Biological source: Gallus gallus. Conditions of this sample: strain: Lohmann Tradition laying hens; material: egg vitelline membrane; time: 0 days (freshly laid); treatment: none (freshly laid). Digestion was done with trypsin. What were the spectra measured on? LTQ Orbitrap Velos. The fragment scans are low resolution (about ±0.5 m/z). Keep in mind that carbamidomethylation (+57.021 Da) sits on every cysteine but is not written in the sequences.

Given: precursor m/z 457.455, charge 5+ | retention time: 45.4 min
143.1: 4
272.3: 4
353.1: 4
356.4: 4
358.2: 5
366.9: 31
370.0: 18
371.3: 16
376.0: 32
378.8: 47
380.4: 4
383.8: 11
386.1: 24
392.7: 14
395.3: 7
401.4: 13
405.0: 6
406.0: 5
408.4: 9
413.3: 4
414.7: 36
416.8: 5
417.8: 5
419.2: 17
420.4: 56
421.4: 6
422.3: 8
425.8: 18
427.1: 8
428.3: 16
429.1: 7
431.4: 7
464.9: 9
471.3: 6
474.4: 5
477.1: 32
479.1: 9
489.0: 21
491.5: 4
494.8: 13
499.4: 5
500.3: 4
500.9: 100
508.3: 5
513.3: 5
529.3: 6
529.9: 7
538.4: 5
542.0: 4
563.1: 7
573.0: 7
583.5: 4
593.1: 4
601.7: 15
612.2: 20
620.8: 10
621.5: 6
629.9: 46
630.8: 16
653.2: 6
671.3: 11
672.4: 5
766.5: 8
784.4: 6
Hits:
* ALHFDSIAGLGGSTQTKVQKPK	90%
Mods: none; Molecular formula: C101H167N29O31; Taxon: Gallus gallus; Precursor neutral mass: 2282.239 Da; Residues whose order the peaks leave open: A1-S6, G9-L10, G12-T14, Q15-K22
Peak labels: 392.7 [b7++]; 401.4 [y11+++]; 420.4 [y12+++]; 428.3 [b8++]; 477.1 [y14+++]; 479.1 [y8++]; 500.9 [y15+++]; 542.0 [b11++]; 601.7 [y11++]; 620.8 [y12-H2O++]; 629.9 [y12++]; 671.3 [b6]; 672.4 [b6 isotope]; 766.5 [b7-H2O]; 784.4 [b7]